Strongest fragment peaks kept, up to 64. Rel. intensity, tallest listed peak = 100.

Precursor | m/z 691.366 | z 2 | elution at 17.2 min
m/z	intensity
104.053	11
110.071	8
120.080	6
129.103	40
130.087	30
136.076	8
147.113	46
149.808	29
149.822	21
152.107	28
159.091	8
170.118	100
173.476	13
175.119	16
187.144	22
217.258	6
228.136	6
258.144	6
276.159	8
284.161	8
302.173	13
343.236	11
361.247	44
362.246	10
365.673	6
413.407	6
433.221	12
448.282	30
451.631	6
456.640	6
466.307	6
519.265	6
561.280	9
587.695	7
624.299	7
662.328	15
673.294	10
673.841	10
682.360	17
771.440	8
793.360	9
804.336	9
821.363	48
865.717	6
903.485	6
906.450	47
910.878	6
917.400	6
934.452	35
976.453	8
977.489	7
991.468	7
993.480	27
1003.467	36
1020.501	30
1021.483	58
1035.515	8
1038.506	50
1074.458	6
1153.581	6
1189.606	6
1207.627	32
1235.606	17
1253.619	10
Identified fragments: {"y1 +K": 147.11, "y2 +K[hydroxyisobutyryl]": 361.25, "y3 +S": 448.28, "b3 +RFE": 433.22, "b4 +Q": 561.28, "b6 +EM": 821.36, "b7 +L": 934.45, "b8 +S": 1021.48, "b9 +K[hydroxyisobutyryl]": 1235.61, "y1-H2O": 129.10, "y1-NH3": 130.09, "y2-H2O": 343.24, "b5-NH3": 673.29, "b6-NH3": 804.34, "b8-H2O": 1003.47, "a7": 906.45, "a8": 993.48, "a9": 1207.63, "precursor-H2O^2": 682.36, "imm(M)": 104.05, "imm(F)": 120.08}
Putative peptide: RFEQEMLSK[hydroxyisobutyryl]K 0.90
Modifications: hydroxyisobutyrylation on K9
Formula: C60H100N16O19S
Bonds covered: 6 of 9
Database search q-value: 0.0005
Organism: Mus musculus
Residues whose order the peaks leave open: R1-E3, E5-M6

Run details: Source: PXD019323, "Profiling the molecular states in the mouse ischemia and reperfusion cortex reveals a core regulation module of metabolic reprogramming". Organism: Mus musculus. Digestion protease: trypsin. Fragment spectra were generated by HCD and measured on Q Exactive Plus.